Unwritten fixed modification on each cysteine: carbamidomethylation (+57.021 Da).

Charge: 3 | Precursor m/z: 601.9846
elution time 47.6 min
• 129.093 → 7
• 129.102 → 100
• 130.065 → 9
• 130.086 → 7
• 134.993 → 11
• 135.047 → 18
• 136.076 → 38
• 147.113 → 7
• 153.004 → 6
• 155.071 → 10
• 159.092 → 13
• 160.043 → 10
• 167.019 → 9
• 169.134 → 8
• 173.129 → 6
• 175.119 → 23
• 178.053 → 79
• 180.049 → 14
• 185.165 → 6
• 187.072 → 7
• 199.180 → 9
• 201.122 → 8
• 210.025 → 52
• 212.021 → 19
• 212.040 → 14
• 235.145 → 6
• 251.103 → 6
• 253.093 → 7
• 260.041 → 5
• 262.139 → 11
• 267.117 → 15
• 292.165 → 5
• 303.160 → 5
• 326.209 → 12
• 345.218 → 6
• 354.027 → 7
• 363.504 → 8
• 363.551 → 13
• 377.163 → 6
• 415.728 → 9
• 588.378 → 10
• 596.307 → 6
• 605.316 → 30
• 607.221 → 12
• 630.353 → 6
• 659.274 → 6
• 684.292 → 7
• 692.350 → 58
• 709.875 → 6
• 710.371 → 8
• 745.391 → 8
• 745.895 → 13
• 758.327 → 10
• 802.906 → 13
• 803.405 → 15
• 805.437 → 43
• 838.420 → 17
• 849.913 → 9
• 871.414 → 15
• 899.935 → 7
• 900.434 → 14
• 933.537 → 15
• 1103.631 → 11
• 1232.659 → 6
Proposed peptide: KADAGEEGLKLSPWFR (prob. 99%)
Chemical formula: C82H126N22O24 | Theoretical neutral mass: 1802.9315 Da | Explained intensity: 34%
Explained peaks:
159.092 immonium W
175.119 y1
303.160 y4 2+
596.307 parent-NH3 3+
605.316 y4
684.292 b7-NH3
692.350 y5
709.875 y12 2+
710.371 y12 2+ 13C
745.391 y13 2+
745.895 y13 2+ 13C
758.327 b8
802.906 y14 2+
803.405 y14 2+ 13C
805.437 y6
838.420 y15 2+
871.414 b9
933.537 y7
1103.631 y9
1232.659 y10

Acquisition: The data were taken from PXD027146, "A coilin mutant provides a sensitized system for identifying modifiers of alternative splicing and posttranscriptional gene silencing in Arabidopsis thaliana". Species of origin: Arabidopsis thaliana. Sample details: strain: Col-0; material: seedlings; time: 2 weeks old. Digestion of the proteins employed trypsin. Recorded with HCD fragmentation (instrument: Q Exactive).